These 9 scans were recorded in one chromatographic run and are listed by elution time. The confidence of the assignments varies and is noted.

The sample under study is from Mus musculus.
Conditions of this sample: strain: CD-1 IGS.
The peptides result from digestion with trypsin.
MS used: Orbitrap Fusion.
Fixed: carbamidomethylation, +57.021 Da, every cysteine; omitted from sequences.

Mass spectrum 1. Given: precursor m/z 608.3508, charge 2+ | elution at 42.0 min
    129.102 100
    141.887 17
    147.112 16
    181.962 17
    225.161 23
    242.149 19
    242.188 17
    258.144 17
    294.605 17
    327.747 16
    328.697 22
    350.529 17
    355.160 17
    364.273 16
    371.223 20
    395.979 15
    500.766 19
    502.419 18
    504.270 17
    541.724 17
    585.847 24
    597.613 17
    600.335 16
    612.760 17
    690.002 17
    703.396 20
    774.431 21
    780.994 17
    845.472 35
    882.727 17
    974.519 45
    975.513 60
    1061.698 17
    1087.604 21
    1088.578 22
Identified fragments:
m/z 147.112: y1 +K
m/z 703.396: y7
m/z 774.431: y8 +A
m/z 845.472: y9 +A
m/z 974.519: y10 +E
m/z 1087.604: y11 +L
m/z 242.188: b2 +KL
m/z 371.223: b3 +E
m/z 129.102: y1-H2O
m/z 258.144: y2-H2O
m/z 225.161: b2-NH3
Ranking:
1) KLEAAATALAT[Formyl]K | moderate, 65%
2) KLEAAAT[Formyl]ALATK | very low, 25%
Protein: Large ribosomal subunit protein uL4 (Rpl4, Q9D8E6); Precursor neutral mass: 1214.687 Da

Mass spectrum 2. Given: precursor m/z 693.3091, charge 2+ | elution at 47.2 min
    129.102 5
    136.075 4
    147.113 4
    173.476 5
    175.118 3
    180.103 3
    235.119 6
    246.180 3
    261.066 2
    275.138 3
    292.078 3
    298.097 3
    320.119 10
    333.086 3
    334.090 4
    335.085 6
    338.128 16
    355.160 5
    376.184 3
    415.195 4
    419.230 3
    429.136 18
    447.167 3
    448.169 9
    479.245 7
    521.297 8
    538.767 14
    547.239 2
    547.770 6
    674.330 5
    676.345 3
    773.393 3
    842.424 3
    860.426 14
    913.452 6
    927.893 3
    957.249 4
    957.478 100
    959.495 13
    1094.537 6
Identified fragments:
m/z 175.118: y1 +R
m/z 674.330: y6
m/z 773.393: y7 +V
m/z 860.426: y8 +S
m/z 957.478: y9 +P
m/z 479.245: y9++
m/z 1094.537: y10 +H
m/z 547.770: y10++
m/z 292.078: b2 +MC
m/z 429.136: b3 +H
m/z 538.767: y10-H2O++
m/z 235.119: internal HP
m/z 298.097: internal CH
Ranking:
1) MCHPSVD[Dehydrated]GFTPR | moderate, 65%
2) MCHPSVDGFT[Dehydrated]PR | very low, 15%
Protein: Carbamoyl-phosphate synthase [ammonia], mitochondrial (Cps1, Q8C196); Precursor neutral mass: 1384.604 Da

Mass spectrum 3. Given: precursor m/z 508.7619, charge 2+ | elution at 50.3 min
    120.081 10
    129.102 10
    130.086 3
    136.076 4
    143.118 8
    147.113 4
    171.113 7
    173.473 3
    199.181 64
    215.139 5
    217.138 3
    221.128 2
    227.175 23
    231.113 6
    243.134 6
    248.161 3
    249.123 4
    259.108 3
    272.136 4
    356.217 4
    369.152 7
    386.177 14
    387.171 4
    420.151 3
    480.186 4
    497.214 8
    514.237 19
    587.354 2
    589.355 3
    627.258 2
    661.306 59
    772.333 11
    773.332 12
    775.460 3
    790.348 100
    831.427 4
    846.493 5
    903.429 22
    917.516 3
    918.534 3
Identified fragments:
m/z 272.136: y2 +D[Dehydrated]R
m/z 386.177: y3 +N
m/z 514.237: y4 +Q
m/z 661.306: y5 +F
m/z 790.348: y6 +E
m/z 903.429: y7 +L
m/z 227.175: b2 +LL
m/z 356.217: b3 +E
m/z 369.152: y3-NH3
m/z 497.214: y4-NH3
m/z 772.333: y6-H2O
m/z 199.181: a2
m/z 215.139: internal LE-CO
m/z 243.134: internal LE
m/z 120.081: imm F
Ranking:
1) LLEFQND[Dehydrated]R | high, 85%
Calculated monoisotopic mass: 1015.5087 Da; Share of listed intensity explained: 77%; Backbone bonds with an ion: 6 of 7; Precursor neutral mass: 1015.509 Da

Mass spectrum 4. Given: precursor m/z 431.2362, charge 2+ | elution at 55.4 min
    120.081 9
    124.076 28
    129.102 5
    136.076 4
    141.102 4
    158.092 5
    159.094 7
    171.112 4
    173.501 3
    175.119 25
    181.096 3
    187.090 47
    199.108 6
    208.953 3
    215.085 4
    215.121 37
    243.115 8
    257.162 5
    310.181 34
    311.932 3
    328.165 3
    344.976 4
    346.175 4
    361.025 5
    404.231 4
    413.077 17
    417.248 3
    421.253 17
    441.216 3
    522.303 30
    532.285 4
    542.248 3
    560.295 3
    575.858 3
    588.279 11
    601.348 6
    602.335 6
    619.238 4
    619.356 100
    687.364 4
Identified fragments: no ion series assigned
Ranking: unidentified
Precursor neutral mass: 860.458 Da

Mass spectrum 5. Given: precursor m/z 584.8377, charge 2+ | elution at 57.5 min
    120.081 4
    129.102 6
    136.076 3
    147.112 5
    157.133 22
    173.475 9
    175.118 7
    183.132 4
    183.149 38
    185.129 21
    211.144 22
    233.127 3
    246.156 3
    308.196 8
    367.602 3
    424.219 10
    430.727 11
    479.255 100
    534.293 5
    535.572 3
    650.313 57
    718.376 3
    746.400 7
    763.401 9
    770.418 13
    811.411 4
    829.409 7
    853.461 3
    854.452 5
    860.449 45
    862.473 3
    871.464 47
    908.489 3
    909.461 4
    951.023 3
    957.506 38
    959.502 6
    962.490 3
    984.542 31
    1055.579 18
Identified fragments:
m/z 175.118: y1 +R
m/z 246.156: y2 +A
m/z 770.418: y7
m/z 871.464: y8 +T
m/z 984.542: y9 +L
m/z 1055.579: y10 +A
m/z 185.129: b2 +IA
m/z 853.461: y8-H2O
m/z 157.133: a2
Ranking:
1) IALTD[Dehydrated]NSLIAR | moderate, 75%
2) IALTDNS[Dehydrated]LIAR | very low, 5%
Protein: Large ribosomal subunit protein uL30 (Rpl7, P14148); Precursor neutral mass: 1167.661 Da

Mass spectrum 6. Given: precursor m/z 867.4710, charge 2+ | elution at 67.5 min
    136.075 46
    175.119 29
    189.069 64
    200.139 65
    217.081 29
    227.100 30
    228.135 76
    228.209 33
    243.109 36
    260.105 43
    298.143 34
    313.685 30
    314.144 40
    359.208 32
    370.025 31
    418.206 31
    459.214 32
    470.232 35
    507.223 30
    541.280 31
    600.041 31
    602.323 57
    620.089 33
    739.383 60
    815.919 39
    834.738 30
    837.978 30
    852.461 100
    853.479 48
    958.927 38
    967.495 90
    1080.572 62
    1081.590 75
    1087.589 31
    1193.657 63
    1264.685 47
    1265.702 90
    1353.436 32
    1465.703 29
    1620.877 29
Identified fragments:
m/z 175.119: y1 +R
m/z 418.206: y4 +GS[Formyl]A
m/z 602.323: y6 +AL
m/z 739.383: y7 +H
m/z 852.461: y8 +L
m/z 967.495: y9 +D
m/z 1080.572: y10 +L
m/z 1193.657: y11 +L
m/z 1264.685: y12 +A
m/z 228.135: b2 +NL
m/z 470.232: b4 +NQ
m/z 541.280: b5 +A
m/z 200.139: a2
m/z 243.109: internal NQ
m/z 314.144: internal NQA
Ranking:
1) NLNQALLDLHALGS[Formyl]AR | high, 85%
Calculated monoisotopic mass: 1732.9220 Da; Share of listed intensity explained: 46%; Backbone bonds with an ion: 10 of 15; Precursor neutral mass: 1732.927 Da

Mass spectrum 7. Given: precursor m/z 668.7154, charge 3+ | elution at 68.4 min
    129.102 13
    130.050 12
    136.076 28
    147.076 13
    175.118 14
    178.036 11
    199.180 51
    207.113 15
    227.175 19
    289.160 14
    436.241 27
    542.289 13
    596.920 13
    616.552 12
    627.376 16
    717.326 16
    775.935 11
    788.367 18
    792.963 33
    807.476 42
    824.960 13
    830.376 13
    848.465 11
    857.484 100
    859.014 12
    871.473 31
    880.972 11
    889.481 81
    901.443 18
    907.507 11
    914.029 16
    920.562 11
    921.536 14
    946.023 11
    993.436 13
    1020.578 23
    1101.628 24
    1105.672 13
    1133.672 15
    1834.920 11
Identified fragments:
m/z 175.118: y1 +R
m/z 627.376: y5
m/z 871.473: y7 +PM[Oxidation]
m/z 436.241: y7++
m/z 824.960: y14++
m/z 889.481: y15++ +E
m/z 946.023: y16++ +L
m/z 227.175: b2 +LL
m/z 1020.578: b9
m/z 1133.672: b10 +L
m/z 792.963: y14-CH4SO++
m/z 857.484: y15-CH4SO++
m/z 880.972: y15-NH3++
m/z 914.029: y16-CH4SO++
m/z 199.180: a2
m/z 1105.672: a10
Ranking:
1) LLEVD[Dehydrated]NRVVLPM[Oxidation]ELPIR | very low, 35%
Precursor neutral mass: 2003.124 Da

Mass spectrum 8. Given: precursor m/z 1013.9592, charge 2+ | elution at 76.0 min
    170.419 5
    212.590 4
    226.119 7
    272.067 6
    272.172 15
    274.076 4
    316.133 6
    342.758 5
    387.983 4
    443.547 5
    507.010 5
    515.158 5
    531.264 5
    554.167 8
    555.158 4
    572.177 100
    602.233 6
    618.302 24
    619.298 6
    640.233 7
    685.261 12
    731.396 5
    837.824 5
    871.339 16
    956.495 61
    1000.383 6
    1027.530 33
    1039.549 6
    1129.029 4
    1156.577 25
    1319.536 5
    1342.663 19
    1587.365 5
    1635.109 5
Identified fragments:
m/z 272.172: y2 +PR
m/z 531.264: y4 +CV
m/z 618.302: y5 +S
m/z 731.396: y6 +I
m/z 956.495: y8 +PQ
m/z 1027.530: y9 +A
m/z 1156.577: y10 +E
m/z 1342.663: y11 +W
m/z 272.067: b2 +CQ[Ammonia-loss]
m/z 515.158: b4 +EN
m/z 572.177: b5 +G
m/z 685.261: b6 +L
m/z 871.339: b7 +W
m/z 1000.383: b8 +E
m/z 554.167: b5-H2O
m/z 555.158: b5-NH3
m/z 226.119: internal PQ
Ranking:
1) CQ[Ammonia-loss]ENGLWEAPQISCVPR | low, 40%
2) CQEN[Ammonia-loss]GLWEAPQISCVPR | very low, 35%
Precursor neutral mass: 2025.904 Da

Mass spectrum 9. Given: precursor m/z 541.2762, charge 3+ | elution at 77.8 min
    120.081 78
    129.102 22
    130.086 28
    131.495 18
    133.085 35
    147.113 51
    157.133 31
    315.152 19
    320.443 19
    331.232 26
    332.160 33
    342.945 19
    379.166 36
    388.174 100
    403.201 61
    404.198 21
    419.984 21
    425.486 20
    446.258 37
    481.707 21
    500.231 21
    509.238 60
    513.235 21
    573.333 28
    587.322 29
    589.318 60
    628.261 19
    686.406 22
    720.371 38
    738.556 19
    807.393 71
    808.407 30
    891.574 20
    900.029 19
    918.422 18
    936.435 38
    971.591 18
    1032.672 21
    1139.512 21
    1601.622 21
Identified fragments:
m/z 147.113: y1 +K
m/z 331.232: y3 +AL
m/z 446.258: y4 +D
m/z 589.318: y5 +E[Methyl]
m/z 720.371: y6 +M
m/z 807.393: y7 +S
m/z 404.198: y7++
m/z 936.435: y8 +E
m/z 587.322: b6
m/z 129.102: y1-H2O
m/z 130.086: y1-NH3
m/z 918.422: y8-H2O
m/z 157.133: a2
m/z 332.160: internal PSF
m/z 120.081: imm F
Ranking:
1) IAPSFAVESME[Methyl]DALK | high, 85%
Calculated monoisotopic mass: 1620.8069 Da; Share of listed intensity explained: 45%; Backbone bonds with an ion: 8 of 14; Protein: Carbamoyl-phosphate synthase [ammonia], mitochondrial (Cps1, Q8C196); Precursor neutral mass: 1620.807 Da